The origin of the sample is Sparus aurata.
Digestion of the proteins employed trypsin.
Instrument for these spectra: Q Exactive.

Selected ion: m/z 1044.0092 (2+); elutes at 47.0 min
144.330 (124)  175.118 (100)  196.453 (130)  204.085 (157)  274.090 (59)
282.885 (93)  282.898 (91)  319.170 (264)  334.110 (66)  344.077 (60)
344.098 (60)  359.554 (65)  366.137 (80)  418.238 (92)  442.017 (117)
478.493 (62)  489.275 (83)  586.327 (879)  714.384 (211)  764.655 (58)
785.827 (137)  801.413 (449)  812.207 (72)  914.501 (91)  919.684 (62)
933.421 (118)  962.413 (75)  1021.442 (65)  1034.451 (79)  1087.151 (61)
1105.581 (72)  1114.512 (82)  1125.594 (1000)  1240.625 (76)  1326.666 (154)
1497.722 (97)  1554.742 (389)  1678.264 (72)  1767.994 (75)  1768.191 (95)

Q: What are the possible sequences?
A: SSTGSLGGNSNPNISQPAVGSR
Estimated confidence: 99%

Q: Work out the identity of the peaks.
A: 175.118 = y1; 319.170 = y3; 418.238 = y4; 489.275 = y5; 586.327 = y6; 714.384 = y7; 801.413 = y8; 914.501 = y9; 1125.594 = y11; 1326.666 = y13; 1497.722 = y15; 1554.742 = y16; 962.413 = b11

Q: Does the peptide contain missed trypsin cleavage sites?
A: None were missed.